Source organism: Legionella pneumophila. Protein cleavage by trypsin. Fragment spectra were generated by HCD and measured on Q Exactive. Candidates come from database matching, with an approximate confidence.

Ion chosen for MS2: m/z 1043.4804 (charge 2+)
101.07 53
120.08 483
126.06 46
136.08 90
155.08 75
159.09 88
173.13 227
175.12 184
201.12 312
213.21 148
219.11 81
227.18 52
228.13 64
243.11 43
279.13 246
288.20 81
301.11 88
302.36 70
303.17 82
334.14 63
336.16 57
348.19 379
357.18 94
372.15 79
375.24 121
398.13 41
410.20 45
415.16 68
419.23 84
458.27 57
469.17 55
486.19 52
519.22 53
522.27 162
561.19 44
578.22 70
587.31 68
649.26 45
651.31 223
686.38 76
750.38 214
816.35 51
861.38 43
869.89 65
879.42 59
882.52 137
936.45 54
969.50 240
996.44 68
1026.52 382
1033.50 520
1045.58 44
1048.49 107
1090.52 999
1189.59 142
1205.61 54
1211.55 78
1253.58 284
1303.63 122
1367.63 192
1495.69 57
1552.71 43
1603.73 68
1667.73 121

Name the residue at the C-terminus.
Arginine (R)

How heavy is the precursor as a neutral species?
Neutral mass = 2 × (m/z − 1.00728) = 2084.946 Da.

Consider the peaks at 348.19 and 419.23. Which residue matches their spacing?
The separation is 71.04, consistent with alanine (A) at residue mass 71.04.

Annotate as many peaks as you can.
175.12,y1
288.20,y2
375.24,y3
522.27,y4
651.31,y5
750.38,y6
879.42,y7
936.45,y8
1033.50,y9
1090.52,y10
1253.58,y11
1367.63,y12
1495.69,y13
1552.71,y14
1667.73,y15
869.89,y16 2+
201.12,b2
348.19,b3
419.23,b4
996.44,b9
458.27,y4-CH4SO
587.31,y5-CH4SO
686.38,y6-CH4SO
969.50,y9-CH4SO
1026.52,y10-CH4SO
1189.59,y11-CH4SO
1303.63,y12-CH4SO
1603.73,y15-CH4SO
861.38,y16-NH3 2+
816.35,b8-NH3
173.13,a2
155.08,internal GP
219.11,internal FA
243.11,internal QN
301.11,internal N(+0.98)GQ
334.14,internal FAN(+0.98)
372.15,internal AN(+0.98)GQ
415.16,internal N(+0.98)GQN
101.07,immonium Q
120.08,immonium F
136.08,immonium Y

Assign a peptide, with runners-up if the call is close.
{"SLFAN(+0.98)GQNYGPGEVEM(+15.99)SLR": "99%"}

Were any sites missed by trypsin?
Missed sites: 0.

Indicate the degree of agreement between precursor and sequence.
We calculate m/z 1043.4809, so the error is -0.5 ppm.

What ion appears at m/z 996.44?
That peak, m/z 996.44, is b9: the first 9 residues (SLFANGQNY), charge 1+.